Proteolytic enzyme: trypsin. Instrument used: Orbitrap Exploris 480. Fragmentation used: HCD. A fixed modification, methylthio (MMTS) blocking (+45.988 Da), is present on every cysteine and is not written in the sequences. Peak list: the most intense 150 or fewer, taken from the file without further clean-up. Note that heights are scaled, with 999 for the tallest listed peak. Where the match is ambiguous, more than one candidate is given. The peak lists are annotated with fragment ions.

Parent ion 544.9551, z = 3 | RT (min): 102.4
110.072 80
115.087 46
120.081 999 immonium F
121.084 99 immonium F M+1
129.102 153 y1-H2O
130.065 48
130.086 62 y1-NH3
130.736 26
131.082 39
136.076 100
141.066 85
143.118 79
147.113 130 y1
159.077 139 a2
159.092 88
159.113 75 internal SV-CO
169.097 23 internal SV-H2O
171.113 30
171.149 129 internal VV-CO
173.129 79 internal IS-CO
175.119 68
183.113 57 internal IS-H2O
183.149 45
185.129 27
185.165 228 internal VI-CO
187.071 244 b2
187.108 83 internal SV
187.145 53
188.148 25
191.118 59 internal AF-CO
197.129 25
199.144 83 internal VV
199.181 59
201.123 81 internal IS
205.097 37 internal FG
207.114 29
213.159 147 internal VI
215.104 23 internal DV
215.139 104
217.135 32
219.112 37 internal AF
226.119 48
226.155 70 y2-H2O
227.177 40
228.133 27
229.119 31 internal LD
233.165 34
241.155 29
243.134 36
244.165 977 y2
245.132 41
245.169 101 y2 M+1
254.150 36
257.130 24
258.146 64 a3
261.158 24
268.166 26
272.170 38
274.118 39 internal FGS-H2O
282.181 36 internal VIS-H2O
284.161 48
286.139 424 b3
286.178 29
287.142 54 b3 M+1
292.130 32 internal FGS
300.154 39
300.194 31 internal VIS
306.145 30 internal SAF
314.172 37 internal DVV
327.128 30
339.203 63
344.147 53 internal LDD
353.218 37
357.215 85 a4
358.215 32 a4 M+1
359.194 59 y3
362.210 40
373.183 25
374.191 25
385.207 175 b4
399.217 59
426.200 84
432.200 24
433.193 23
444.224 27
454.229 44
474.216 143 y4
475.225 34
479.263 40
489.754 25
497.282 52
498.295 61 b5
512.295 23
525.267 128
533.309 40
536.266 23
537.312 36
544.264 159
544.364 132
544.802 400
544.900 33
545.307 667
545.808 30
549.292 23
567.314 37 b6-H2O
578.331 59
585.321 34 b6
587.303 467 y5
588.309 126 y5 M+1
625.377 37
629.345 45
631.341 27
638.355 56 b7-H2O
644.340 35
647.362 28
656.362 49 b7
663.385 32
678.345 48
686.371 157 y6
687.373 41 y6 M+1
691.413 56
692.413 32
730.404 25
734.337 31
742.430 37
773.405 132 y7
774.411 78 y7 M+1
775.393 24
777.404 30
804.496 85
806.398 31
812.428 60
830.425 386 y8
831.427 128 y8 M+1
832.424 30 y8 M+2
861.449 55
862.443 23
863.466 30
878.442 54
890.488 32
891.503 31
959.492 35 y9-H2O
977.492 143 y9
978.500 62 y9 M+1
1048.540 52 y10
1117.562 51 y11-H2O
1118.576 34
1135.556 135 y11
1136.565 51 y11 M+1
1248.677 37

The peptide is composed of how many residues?
Length: 16 residues.

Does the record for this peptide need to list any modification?
No, nothing to report.

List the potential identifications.
ADVVISAFGSVLDDPK (almost certain, 99%)

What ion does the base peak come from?
Identity of m/z 120.081: immonium F - the immonium ion of phenylalanine.

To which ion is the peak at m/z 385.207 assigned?
At m/z 385.207: b4, corresponding to the first 4 residues (ADVV), charge 1+.